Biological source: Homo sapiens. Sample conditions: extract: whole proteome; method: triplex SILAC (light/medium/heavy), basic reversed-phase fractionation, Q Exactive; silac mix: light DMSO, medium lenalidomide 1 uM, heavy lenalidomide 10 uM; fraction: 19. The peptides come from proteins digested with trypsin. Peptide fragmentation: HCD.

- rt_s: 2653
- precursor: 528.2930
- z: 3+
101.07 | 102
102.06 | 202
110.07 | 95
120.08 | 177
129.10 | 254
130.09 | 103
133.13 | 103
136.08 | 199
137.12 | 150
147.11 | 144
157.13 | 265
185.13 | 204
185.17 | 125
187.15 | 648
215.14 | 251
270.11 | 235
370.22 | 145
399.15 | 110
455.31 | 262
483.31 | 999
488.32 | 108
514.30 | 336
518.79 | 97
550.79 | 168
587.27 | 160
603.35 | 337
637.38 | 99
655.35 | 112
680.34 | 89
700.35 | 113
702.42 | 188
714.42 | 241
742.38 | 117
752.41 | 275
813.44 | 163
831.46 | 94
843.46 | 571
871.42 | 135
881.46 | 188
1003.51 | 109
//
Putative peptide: [Carbamyl]-RLGLPGDEVDNKVK (near certain, 99%)
Modifications: carbamylation on the N-terminus
Molecular formula: C67H115N21O23
Calculated monoisotopic mass: 1581.8475 Da
Precursor error: +6.1 ppm
Share of listed intensity explained: 47%
Backbone bonds with an ion: 9 of 13
Protein: DNA-dependent protein kinase catalytic subunit (PRKDC, P78527)
Location: 2704-2717
Species: Homo sapiens
Neutral mass: 1581.857 Da
Peak labels: 147.11 is y1, 488.32 is y4, 603.35 is y5, 702.42 is y6, 831.46 is y7, 1003.51 is y9, 550.79 is y10 2+, 370.22 is b3, 483.31 is b4, 637.38 is b6, 752.41 is b7, 881.46 is b8, 129.10 is y1-H2O, 130.09 is y1-NH3, 455.31 is a4, 270.11 is int(PGD), 399.15 is int(PGDE), 102.06 is imm. E